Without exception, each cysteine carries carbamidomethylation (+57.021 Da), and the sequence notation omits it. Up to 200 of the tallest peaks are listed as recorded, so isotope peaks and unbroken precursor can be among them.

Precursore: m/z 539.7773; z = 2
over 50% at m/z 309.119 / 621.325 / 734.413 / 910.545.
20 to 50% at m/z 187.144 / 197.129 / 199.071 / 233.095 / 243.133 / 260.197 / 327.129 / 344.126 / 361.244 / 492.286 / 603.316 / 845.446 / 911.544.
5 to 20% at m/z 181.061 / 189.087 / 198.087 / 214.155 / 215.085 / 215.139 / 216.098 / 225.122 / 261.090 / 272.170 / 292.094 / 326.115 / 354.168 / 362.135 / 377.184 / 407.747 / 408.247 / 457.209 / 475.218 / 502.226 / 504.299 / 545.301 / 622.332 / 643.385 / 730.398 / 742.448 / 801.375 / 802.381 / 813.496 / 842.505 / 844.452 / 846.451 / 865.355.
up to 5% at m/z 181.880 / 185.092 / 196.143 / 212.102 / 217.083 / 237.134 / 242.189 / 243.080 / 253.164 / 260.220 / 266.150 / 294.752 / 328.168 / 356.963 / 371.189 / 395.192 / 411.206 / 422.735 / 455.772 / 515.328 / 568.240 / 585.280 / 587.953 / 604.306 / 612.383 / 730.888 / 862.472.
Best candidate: ESQIEMTLK
Chance of being right: 99%
Modified residues: none
Formula: C45H79N11O17S
Monoisotopic mass: 1077.5376 Da
Error: +2.3 ppm
Explained intensity: 40%
Bonds covered: 6 of 8
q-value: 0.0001
Protein match: Dynein heavy chain (LMXM_28_0610, E9AZM2)
Residues: 1039-1047
Fragment assignments:
189.087: a2
199.071: b2-H2O
217.083: b2
242.189: y2-H2O
260.197: y2
327.129: b3-H2O
344.126: internal EMT-H2O
361.244: y3
362.135: internal EMT
422.735: y7-H2O++
492.286: y4
603.316: y5-H2O
604.306: y5-NH3
621.325: y5
622.332: y5 isotope
734.413: y6
845.446: y7-NH3
846.451: y7-NH3 isotope
862.472: y7
Probably co-isolated: APPAVQLQVR, charge 2, m/z 539.82; its peaks: b3 266.150, y4 515.328, y5 643.385, y7 813.496, y8 910.545

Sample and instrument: This sample is of Leishmania mexicana MHOM/GT/2001/U1103 origin. The sample: strain: MHOM/GT/2001/U1103 Cas9 T7; material: flagellar skeletons (axonemes) of promastigotes; genotype: parental (Cas9 T7); extract: detergent- and salt-insoluble flagellar skeleton fraction. The protease here was trypsin. The peptide ions were fragmented by HCD; the mass spectrometer was Q Exactive.